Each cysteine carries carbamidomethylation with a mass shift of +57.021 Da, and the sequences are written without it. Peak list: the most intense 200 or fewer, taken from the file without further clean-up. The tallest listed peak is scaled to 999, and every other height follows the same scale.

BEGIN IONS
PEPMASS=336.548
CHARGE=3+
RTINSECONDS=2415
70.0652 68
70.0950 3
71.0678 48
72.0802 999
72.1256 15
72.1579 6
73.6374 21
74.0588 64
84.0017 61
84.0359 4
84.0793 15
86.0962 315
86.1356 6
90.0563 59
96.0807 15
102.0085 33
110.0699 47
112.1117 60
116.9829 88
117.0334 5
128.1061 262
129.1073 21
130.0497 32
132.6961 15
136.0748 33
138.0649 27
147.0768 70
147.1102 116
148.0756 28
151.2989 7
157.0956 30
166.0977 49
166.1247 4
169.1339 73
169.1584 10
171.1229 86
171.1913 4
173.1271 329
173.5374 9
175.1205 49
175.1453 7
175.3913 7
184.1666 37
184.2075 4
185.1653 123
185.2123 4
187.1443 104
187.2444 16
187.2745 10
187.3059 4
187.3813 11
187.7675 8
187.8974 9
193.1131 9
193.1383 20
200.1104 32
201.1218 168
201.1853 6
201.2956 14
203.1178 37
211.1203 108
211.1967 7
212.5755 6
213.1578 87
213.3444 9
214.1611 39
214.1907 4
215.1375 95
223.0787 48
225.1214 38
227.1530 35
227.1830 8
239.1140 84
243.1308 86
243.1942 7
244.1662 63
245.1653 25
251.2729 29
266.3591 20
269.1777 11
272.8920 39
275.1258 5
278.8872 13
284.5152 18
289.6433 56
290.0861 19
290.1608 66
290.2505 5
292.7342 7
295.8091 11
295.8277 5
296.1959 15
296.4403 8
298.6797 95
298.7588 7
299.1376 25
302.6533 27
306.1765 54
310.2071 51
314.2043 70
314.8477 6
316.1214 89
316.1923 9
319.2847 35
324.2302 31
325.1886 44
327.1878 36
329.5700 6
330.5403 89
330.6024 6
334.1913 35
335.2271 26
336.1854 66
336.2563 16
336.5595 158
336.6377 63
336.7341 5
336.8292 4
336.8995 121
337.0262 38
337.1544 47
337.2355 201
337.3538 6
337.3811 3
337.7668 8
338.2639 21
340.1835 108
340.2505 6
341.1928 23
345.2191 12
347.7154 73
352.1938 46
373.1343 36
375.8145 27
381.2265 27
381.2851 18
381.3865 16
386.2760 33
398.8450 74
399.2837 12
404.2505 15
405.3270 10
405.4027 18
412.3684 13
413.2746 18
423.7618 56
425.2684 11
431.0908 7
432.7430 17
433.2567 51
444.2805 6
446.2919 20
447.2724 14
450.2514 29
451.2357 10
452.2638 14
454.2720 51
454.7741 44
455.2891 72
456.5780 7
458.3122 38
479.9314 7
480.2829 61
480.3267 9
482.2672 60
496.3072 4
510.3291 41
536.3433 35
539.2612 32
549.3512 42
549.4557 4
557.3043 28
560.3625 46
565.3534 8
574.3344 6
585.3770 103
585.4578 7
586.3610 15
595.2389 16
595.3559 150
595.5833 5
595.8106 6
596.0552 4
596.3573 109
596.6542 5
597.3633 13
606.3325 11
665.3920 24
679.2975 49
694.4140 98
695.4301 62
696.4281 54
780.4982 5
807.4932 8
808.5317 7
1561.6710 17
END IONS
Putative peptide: VTLVLTHPK 99%
Explained intensity: 39% | Cleavages seen: 7 of 8 | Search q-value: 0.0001 | Protein's organism: Haloferax mediterranei | Observed mass: 1006.622 Da
Fragment annotation:
- 147.1102: y1
- 74.0588: y1++
- 244.1662: y2
- 381.2265: y3
- 482.2672: y4
- 595.3559: y5
- 694.4140: y6
- 347.7154: y6++
- 807.4932: y7
- 404.2505: y7++
- 201.1218: b2
- 314.2043: b3
- 413.2746: b4
- 296.1959: b3-H2O
- 173.1271: a2
- 330.5403: precursor-H2O+++
- 185.1653: int. LV-CO
- 187.1443: int. TL-CO
- 213.1578: int. LV
- 215.1375: int. TL
- 239.1140: int. TH
- 352.1938: int. LTH
- 70.0652: P immonium
- 72.0802: V immonium
- 84.0793: K-NH3 immonium
- 86.0962: L/I immonium
- 110.0699: H immonium

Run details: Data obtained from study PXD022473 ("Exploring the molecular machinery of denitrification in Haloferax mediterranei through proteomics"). Sample species: Haloferax mediterranei ATCC 33500. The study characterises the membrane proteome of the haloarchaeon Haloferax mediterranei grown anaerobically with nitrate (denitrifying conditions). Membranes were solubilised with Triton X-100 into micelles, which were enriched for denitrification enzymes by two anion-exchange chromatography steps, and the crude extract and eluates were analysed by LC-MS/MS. The proteins had been digested by trypsin. MS2 fragmentation method: CID.